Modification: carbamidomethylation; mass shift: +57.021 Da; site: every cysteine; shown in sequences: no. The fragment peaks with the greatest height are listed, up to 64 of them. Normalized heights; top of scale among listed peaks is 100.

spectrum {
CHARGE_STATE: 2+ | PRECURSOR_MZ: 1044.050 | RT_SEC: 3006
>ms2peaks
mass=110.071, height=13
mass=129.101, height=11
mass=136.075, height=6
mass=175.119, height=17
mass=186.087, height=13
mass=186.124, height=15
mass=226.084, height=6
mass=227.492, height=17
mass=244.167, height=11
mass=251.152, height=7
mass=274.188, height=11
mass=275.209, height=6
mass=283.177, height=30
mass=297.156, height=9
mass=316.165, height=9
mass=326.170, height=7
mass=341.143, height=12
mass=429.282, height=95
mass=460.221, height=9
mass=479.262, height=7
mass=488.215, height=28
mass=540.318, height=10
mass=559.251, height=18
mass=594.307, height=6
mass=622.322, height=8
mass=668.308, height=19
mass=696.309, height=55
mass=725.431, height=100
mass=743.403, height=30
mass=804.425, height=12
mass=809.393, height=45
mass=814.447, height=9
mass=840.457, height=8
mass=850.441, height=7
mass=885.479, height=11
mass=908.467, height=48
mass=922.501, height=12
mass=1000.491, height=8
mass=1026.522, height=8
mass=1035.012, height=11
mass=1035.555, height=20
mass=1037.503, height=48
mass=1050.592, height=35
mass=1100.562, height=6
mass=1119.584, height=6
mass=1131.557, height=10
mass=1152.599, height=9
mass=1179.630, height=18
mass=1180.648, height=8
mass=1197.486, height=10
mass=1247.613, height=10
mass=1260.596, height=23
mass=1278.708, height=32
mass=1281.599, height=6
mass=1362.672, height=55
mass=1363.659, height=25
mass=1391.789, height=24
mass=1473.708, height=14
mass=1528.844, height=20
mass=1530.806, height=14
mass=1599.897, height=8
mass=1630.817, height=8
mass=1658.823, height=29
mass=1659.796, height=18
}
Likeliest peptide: [+42.0106]-SNPFAHLVEPLDPAQPGKK
Confidence in the match: high
Chemical formula: C95H147N25O28 | Matched intensity: 69% | Backbone bonds with an ion: 12 of 18 | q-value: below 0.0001 | Source protein: Cytoplasmic aconitate hydratase (ACO1, Q0VCU1) | Organism: Bos taurus | Order not shown by the fragments: S1-N2, P10-L11, P13-Q15, P16-G17
Identified fragments: immonium H = 110.071, y1-H2O = 129.101, int GK = 186.124, b2-H2O = 226.084, int HL = 251.152, y2 = 275.209, int PGK = 283.177, int PAQ = 297.156, int PFA = 316.165, int VEP = 326.170, b3 = 341.143, y4 = 429.282, a4 = 460.221, int HLVE = 479.262, b4 = 488.215, y5-NH3 = 540.318, b5 = 559.251, int PLDPAQ = 622.322, b6 = 696.309, y7 = 725.431, b7 = 809.393, y8 = 840.457, b8 = 908.467, y17(2+) = 922.501, b9 = 1037.503, y10 = 1050.592, y11 = 1179.630, y12 = 1278.708, b12 = 1362.672, y13 = 1391.789, y14 = 1528.844, y15 = 1599.897, a15 = 1630.817, b15 = 1658.823

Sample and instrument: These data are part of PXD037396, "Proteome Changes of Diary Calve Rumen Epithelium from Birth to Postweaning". The sample was sourced from Bos taurus. Sample conditions: strain: Holstein; material: rumen epithelium. The peptides result from digestion with trypsin. The peptide ions were fragmented by HCD; the mass spectrometer was Q Exactive HF.